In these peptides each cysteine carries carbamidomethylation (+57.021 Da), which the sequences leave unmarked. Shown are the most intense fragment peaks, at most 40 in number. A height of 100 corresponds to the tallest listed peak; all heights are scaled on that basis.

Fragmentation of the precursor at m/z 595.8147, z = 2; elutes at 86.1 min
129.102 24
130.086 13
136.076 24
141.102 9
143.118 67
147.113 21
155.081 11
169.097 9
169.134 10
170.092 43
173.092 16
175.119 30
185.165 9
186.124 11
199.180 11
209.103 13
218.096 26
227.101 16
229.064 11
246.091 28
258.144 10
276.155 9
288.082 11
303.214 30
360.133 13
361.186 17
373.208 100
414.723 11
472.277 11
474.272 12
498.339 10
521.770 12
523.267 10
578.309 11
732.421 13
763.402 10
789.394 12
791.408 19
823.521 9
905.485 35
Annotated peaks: y1 at 147.113 | y2 at 276.155 | y3 at 373.208 | y4 at 472.277 | y6 at 732.421 | b2 at 246.091 | b3 at 360.133 | y1-18 at 129.102 | y1-17 at 130.086 | y2-18 at 258.144 | b2-17 at 229.064 | a2 at 218.096 | internal NVF at 361.186 | internal NVFL at 474.272
Sequence: NMNVFLVPEK (prob. 0.99)
Modified residues: none | Monoisotopic mass: 1189.6165 Da | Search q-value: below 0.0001 | Measured neutral mass: 1189.615 Da | Stretches of unproven order: N1-M2, F5-L6

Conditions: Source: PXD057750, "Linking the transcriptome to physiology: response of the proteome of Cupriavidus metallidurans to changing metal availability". Organism: Cupriavidus metallidurans CH34. The sample: medium: Tris-buffered mineral salt medium with sodium gluconate. enzyme=trypsin. Note that the data were acquired on Orbitrap Exploris 480 with HCD fragmentation.